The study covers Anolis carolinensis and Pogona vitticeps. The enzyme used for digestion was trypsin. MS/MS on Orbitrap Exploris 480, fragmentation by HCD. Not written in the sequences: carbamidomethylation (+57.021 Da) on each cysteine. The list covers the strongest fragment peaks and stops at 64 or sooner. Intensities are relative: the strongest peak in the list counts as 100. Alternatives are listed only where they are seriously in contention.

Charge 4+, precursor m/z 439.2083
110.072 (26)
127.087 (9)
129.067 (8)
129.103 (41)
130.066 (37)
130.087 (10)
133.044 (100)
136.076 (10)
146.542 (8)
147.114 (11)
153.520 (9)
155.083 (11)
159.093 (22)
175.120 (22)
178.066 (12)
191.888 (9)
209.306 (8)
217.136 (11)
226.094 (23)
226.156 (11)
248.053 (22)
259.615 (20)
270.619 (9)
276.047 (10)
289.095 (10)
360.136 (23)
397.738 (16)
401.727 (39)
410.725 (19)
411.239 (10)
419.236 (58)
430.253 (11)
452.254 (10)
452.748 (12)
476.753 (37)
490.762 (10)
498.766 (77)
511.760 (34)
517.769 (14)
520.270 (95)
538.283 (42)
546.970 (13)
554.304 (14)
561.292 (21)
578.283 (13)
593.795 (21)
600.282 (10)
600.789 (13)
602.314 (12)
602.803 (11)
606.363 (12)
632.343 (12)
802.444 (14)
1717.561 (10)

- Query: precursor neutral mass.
  By the relation M = (m/z − 1.00728) × 4, M is 1752.804 Da.

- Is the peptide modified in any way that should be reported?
  No reportable modification.

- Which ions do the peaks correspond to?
  immonium H at 110.072, y1-H2O at 129.103, y1-NH3 at 130.087, a1 at 133.044, y1 at 147.114, immonium W at 159.093, b2 at 289.095, b3 at 360.136, y6²⁺ at 401.727, y7²⁺ at 452.254, y8²⁺ at 517.769, y9²⁺ at 561.292, y6 at 802.444

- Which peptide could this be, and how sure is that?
  CQAWSSMTPHRHQK
Certainty: almost certain, 99%
Also possible: nothing close